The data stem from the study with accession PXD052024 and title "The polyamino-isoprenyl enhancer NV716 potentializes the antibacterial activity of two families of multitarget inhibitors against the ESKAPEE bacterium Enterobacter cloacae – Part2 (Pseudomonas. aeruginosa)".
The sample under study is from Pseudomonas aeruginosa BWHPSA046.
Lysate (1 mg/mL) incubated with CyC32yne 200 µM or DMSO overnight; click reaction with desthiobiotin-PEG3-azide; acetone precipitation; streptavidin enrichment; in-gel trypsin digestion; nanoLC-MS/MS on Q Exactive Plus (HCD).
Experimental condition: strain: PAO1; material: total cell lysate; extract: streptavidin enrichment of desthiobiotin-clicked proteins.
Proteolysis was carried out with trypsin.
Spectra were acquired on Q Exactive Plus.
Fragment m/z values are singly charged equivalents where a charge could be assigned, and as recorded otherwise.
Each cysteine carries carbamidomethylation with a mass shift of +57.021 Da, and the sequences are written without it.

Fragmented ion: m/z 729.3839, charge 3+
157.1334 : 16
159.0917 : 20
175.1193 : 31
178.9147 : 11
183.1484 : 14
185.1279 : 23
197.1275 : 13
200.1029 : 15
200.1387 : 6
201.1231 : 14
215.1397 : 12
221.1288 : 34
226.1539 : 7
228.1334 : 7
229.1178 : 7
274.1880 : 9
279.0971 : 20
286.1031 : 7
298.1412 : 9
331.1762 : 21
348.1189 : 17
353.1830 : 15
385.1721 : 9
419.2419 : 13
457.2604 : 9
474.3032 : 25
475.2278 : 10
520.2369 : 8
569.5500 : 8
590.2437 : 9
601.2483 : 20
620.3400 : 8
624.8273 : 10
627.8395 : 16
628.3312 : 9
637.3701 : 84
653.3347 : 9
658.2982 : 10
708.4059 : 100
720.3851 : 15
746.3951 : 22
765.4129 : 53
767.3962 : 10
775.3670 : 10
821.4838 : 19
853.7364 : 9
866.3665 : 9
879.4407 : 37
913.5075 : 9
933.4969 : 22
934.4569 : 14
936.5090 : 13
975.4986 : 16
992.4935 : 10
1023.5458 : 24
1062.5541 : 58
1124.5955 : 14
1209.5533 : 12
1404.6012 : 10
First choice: KPPVDVEPAETSDLAYSLVR
Chance of being right: 99%
Mass error: +1.5 ppm
Explained intensity: 53%
Bonds covered: 12 of 19
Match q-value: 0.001
Protein match: 2-oxoisovalerate dehydrogenase subunit alpha (bkdA1, Q9I1M2)
Taxon: Pseudomonas aeruginosa
Observed mass: 2185.130 Da
Order not shown by the fragments: K1-P2, P3-E7, P8-A9, S17-L18
Peak assignments:
int(LA-28): 157.13
y1: 175.12
int(LA): 185.13
int(PV): 197.13
int(SL): 201.12
b2: 226.15
int(VE): 229.12
y2: 274.19
int(EPA): 298.14
y4: 474.30
int(PAETSD): 601.25
y5-17: 620.34
y5: 637.37
y6: 708.41
b7: 765.41
y7: 821.48
b9: 933.50
y8: 936.51
y9: 1023.55
b10: 1062.55
y10: 1124.60